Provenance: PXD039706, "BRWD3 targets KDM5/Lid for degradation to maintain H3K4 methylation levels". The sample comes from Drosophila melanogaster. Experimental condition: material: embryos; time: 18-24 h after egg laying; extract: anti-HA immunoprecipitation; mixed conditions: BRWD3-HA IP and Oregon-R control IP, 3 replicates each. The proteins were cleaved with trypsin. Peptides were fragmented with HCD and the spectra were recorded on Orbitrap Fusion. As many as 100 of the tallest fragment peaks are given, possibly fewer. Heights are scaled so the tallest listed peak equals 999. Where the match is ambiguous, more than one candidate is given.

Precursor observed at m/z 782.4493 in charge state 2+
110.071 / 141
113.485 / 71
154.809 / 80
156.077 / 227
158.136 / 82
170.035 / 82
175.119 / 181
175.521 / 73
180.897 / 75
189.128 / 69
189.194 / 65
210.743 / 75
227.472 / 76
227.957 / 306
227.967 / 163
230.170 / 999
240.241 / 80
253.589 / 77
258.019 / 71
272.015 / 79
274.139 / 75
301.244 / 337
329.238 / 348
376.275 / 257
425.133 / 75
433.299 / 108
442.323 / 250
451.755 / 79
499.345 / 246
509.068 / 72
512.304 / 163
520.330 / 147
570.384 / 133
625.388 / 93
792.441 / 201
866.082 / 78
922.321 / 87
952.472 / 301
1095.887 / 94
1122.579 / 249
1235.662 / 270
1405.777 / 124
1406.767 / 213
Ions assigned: intact tag (230.17); a1 (301.24); b1 (329.24); y1 (376.28); y2 (433.30); b2 (442.32); b3 (499.35); y3 (520.33); y7 (792.44); y8 (952.47); y10 (1122.58); y11 (1235.66)
Sequence: (tmt)-VIGIC(cam)GGSASGK(tmt) (near certain)
PTMs: a TMT 6/10/11-plex tag on the N-terminus, carbamidomethylation on C5 and a TMT 6/10/11-plex tag on K12
Calculated mass: 1562.8856 Da
Precursor mass error: -1.0 ppm
Bonds covered: 8 of 11
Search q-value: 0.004
Protein match: Uridine kinase (l(2)k01209, Q8MQK4)
Position in protein: 188-199
Measured neutral mass: 1562.884 Da
Peptide ends: one end was not made by the enzyme